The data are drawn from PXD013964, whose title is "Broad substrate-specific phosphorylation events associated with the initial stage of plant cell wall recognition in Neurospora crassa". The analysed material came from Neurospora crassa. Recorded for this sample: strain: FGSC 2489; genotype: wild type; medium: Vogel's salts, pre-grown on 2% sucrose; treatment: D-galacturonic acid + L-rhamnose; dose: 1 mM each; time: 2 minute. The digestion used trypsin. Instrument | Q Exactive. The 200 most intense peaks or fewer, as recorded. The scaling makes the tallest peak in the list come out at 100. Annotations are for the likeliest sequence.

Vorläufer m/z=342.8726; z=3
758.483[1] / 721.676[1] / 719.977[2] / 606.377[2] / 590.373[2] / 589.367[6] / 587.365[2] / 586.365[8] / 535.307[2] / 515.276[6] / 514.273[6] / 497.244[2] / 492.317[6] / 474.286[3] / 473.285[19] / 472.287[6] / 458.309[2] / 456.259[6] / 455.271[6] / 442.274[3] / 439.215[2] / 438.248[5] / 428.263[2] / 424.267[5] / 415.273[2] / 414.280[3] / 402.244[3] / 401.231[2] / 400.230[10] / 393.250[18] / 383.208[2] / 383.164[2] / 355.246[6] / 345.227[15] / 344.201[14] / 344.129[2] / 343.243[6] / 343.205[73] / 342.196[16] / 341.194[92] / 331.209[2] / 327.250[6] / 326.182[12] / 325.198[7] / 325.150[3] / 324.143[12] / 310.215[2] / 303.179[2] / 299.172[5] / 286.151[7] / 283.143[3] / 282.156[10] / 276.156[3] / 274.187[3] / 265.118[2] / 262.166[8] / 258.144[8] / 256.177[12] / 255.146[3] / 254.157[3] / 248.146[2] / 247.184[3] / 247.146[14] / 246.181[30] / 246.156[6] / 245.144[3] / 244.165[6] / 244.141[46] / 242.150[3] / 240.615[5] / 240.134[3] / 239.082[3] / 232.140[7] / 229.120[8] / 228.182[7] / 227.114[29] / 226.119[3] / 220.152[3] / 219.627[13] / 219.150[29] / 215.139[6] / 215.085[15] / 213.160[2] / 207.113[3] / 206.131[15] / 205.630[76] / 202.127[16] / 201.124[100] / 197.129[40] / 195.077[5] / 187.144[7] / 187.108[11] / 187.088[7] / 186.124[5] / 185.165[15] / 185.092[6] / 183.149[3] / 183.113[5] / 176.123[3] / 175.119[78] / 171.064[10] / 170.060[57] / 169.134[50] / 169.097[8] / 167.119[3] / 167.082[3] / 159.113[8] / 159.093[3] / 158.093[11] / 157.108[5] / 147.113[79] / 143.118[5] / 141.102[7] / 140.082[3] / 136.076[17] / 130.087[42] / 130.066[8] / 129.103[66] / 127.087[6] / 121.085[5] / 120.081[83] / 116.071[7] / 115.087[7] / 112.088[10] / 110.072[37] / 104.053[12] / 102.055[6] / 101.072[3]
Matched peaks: 147.113 -> y1 +K; 246.181 -> y2 +V; 393.250 -> y3 +F; 197.129 -> y3++; 492.317 -> y4 +V; 589.367 -> y5 +P; 244.141 -> b2 +SR; 341.194 -> b3 +P; 438.248 -> b4 +P; 219.627 -> b4++; 129.103 -> y1-H2O; 130.087 -> y1-NH3; 227.114 -> b2-NH3; 112.088 -> immonium R-NH3; 120.081 -> immonium F; 121.085 -> immonium F iso1; 245.144 -> b2 iso1; 247.184 -> y2 iso1; 342.196 -> b3 iso1; 590.373 -> y5 iso1
Peptide matches: {"SRPPPVFVK": "99%"}
Molecular formula: C49H79N13O11
Precursor mass error: -6.1 ppm
Intensity explained: 35%
From protein: Acetylornithine aminotransferase, mitochondrial (arg-8, Q9P3I3)
Observed mass: 1025.596 Da
Cleavage: one end was not made by the enzyme